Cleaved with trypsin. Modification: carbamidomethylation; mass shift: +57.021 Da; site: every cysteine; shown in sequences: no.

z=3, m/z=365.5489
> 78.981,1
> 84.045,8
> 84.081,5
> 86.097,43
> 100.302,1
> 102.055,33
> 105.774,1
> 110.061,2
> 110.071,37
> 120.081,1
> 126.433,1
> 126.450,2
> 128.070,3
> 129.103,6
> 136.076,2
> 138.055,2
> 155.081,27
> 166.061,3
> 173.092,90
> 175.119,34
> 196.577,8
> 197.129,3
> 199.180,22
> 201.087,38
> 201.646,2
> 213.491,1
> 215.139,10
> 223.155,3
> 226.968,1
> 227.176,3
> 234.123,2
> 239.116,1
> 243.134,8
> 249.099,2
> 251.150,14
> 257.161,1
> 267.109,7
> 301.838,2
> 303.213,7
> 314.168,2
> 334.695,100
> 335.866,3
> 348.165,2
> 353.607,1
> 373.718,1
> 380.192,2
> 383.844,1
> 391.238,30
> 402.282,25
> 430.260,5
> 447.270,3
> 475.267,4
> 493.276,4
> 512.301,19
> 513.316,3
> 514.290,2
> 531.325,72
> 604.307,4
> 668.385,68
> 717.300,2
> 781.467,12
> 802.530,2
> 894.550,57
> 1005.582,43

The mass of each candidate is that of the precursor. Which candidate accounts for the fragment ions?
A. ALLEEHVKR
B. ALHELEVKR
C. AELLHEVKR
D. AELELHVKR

Option C. Matching b and y ions: 7 for A, 6 for B, 13 for C and 10 for D.

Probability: 99%
What each peak is:
y5^2 334.695
a2 173.092
y4 531.325
y5 668.385
y7 894.550
y8-18 1005.582
imm. L/I 86.097
b2 201.087
imm. H 110.071
y1 175.119
imm. E 102.055
y6^2 391.238
y3 402.282
internal-LL-28 199.180
y8^2 512.301
internal-LH 251.150
y6 781.467
internal-EL-28 215.139
internal-EL 243.134
imm. E-18 84.045
y2 303.213
internal-HE 267.109
imm. K-17 84.081
internal-ELLH 493.276
y4-18 513.316
internal-LH-28 223.155
internal-LL 227.176
internal-HE-18 249.099
y3^2 201.646
internal-LHE 380.192
b3 314.168
y4-18^2 257.161